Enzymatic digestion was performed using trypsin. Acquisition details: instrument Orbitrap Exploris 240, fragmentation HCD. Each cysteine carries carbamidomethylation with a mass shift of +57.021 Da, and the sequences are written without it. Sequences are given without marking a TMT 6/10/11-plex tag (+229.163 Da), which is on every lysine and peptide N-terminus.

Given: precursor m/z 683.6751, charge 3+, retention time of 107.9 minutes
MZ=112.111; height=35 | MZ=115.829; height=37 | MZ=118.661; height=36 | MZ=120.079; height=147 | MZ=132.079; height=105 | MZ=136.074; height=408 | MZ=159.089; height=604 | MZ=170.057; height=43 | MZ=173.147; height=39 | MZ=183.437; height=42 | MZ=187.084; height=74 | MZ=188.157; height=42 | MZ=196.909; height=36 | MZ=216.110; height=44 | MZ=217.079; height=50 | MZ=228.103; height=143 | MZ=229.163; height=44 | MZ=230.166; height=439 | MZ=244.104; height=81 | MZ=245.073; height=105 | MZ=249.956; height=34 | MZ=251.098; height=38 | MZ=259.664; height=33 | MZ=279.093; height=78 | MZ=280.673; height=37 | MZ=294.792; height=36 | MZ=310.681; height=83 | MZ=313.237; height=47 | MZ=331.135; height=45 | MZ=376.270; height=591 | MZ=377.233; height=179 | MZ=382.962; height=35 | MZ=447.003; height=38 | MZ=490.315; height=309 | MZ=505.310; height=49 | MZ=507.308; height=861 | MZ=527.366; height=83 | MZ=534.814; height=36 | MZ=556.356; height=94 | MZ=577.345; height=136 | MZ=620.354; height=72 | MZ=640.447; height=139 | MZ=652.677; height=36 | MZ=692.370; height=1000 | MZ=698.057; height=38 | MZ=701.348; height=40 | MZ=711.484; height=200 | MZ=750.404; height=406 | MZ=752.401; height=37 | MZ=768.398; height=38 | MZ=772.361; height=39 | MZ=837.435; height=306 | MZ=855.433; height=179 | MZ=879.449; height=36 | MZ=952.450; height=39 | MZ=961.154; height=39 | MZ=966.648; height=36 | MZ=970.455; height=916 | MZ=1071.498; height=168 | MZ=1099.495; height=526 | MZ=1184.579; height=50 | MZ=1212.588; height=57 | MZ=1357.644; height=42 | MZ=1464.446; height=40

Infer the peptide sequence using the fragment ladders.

A neutral mass of 2048.003 Da follows from the precursor at m/z 683.6751 with charge 3+.

The y series is read from the C-terminus and starts from water plus a proton (19.018):
y1 376.270: +357.252 = K(+229.16)
y2 507.308: +131.038 = M
y4 750.404: +243.096 = possibly D + Q, or E + N, or G + W
y5 837.435: +87.031 = S
y(n) 1357.644: +520.209 = a stretch that the mass alone does not identify
What is left from the last y ion to MH+: 691.37 = a stretch that the mass alone does not identify

b-ion ladder, read starting at the N-terminus, from a single proton (1.007):
b1 377.233: +376.226 = F with the terminal +229.16
b2 490.315: +113.082 = L/I
b3 577.345: +87.030 = S
b4 692.370: +115.025 = D
b5 855.433: +163.063 = Y
b6 970.455: +115.022 = D
b7 1099.495: +129.040 = E
b8 1212.588: +113.093 = L/I

Sequence with mass gaps: FLSDYDELS{243.096}MK. Leu and Ile weigh the same, so both are written L.

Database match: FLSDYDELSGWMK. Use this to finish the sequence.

GW accounts for the 243.096 gap (calc. 243.101).
The whole peptide comes to 2048.033 Da, against 2048.003 measured.

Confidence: high
Marked peaks: [(120.079, "imm. F"), (136.074, "imm. Y"), (159.089, "imm. W"), (216.110, "int GW-CO"), (217.079, "int DE-CO"), (230.166, "tag ion"), (244.104, "int GW"), (245.073, "int DE"), (251.098, "int DY-CO"), (279.093, "int DY"), (331.135, "int SGW"), (376.270, "y1"), (377.233, "b1"), (490.315, "b2"), (507.308, "y2"), (577.345, "b3"), (692.370, "b4"), (750.404, "y4"), (837.435, "y5"), (855.433, "b5"), (952.450, "b6-H2O"), (970.455, "b6"), (1071.498, "a7"), (1099.495, "b7"), (1184.579, "a8"), (1212.588, "b8"), (1357.644, "y9")]